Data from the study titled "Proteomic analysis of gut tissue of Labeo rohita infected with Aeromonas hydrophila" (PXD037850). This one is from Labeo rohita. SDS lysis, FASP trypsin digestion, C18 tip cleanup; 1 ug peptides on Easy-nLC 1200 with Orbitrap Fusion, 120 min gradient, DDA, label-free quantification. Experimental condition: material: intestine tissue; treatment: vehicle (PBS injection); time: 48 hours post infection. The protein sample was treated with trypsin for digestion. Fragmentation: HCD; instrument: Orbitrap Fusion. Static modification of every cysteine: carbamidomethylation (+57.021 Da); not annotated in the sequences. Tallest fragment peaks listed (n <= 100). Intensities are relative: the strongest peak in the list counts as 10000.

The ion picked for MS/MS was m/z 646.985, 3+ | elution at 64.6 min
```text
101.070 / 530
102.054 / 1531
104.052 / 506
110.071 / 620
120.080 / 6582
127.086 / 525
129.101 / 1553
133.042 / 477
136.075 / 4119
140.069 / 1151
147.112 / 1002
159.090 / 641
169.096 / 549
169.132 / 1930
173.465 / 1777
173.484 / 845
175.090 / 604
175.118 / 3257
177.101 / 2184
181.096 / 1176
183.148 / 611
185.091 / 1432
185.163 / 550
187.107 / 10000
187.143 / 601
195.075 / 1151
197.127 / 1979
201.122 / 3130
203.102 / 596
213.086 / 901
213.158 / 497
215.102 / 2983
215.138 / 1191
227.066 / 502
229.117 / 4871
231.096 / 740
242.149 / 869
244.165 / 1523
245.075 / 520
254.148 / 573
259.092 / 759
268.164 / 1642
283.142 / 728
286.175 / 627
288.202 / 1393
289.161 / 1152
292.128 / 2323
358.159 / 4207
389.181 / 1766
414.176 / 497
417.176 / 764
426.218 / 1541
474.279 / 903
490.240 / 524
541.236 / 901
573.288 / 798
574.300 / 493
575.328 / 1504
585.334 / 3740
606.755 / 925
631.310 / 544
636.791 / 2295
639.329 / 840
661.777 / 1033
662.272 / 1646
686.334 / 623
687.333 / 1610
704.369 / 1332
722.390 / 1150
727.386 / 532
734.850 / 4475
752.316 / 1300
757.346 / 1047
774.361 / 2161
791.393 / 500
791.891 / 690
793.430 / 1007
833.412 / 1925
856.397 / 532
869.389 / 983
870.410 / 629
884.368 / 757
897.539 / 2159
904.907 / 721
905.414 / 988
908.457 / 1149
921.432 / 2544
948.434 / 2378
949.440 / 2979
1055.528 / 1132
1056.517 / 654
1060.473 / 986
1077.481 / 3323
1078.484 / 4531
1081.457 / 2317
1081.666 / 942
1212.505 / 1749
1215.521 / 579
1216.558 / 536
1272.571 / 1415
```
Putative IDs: {"VEELPVGCFDAHPALER": "near certain, 99%"}
Modifications: only the fixed ones
Calculated mass: 1937.9305 Da
Matched intensity: 29%
From protein: Leucine-rich alpha-2-glyco-like protein (ROHU_027558, A0A498M2U1)
Taxon: Labeo rohita
Precursor neutral mass: 1937.933 Da
Stretches of unproven order: V1-E2, G7-C8, P13-E16
Marked peaks: immonium E (102.054) | immonium H (110.071) | immonium F (120.080) | immonium C(cam) (133.042) | y1 (175.118) | a2 (201.122) | b2 (229.117) | int(PVG) (254.148) | b3 (358.159) | int(PVGC) (414.176) | y5 (585.334) | y11++ (636.791) | y12++ (686.334) | y6 (722.390) | y13++ (734.850) | y14++ (791.393) | y14++ isotope (791.891) | y7 (793.430) | y8 (908.457) | y9 (1055.528) | y11 (1272.571)
Looks chimeric with: DVEDEETWIR/2 at m/z 646.29, with b2 (215.102) | y2 (288.202) | y3 (474.279) | y4 (575.328) | y5 (704.369) | y6 (833.412) | y7 (948.434) | y8 (1077.481)